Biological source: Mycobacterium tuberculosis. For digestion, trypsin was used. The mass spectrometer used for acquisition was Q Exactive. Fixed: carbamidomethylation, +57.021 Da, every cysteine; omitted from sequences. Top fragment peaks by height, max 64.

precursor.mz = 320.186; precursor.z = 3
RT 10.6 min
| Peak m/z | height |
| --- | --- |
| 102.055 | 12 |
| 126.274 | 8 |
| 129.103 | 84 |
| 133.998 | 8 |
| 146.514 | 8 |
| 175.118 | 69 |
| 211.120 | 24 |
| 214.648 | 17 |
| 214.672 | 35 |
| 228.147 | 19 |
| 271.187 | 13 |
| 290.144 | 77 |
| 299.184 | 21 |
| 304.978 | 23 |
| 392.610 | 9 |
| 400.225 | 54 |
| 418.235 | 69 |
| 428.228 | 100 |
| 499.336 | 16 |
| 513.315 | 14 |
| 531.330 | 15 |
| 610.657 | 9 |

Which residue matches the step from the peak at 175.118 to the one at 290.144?
The two peaks differ by 115.026; this matches aspartate (D), residue mass 115.027.

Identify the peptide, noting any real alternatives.
ARAELKDR
Reliability: 99%
Next best: none in contention

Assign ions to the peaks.
428.228: b4
290.144: y2
175.118: y1
418.235: y3
400.225: y3-18
211.120: b2-17
299.184: b3
228.147: b2
531.330: y4
513.315: y4-18
271.187: a3
102.055: imm. E